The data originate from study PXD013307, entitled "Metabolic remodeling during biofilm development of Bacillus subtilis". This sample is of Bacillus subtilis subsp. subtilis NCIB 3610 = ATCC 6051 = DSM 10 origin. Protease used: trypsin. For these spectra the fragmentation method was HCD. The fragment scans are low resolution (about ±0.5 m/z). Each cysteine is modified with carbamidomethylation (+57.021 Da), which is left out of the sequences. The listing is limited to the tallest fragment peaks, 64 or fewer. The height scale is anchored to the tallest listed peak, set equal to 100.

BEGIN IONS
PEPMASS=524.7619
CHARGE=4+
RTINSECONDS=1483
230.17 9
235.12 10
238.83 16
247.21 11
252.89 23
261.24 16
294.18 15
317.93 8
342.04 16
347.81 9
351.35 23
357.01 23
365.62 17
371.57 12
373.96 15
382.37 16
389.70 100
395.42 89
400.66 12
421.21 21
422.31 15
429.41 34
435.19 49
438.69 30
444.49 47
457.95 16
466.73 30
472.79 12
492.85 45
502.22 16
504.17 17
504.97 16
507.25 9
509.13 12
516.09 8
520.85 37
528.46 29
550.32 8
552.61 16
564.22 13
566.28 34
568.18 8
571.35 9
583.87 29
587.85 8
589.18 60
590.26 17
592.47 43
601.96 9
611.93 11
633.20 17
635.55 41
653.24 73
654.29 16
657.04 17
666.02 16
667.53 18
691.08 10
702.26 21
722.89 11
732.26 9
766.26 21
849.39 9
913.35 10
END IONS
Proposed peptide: KAPSHLEPAHDFISGSQM(+15.99)K
Certainty: 99%
Modified residues: oxidation on M18
Chemical formula: C91H142N26O29S
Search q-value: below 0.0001
Protein: Uncharacterized protein YuaE (yuaE, O32078)
Neutral mass: 2095.018 Da
Fragment assignments: 294.18: y_2+, 509.13: y_4+, 566.28: y_5+, 653.24: y_6+, 766.26: y_7+, 913.35: y_8+, 667.53: y_12++, 261.24: b_5++, 382.37: b_7++, 466.73: b_9++, 592.47: b_11++, 395.42: b_11+++, 666.02: b_12++, 444.49: b_12+++, 504.17: b_5-NH3+, 654.29: y_6+ 13C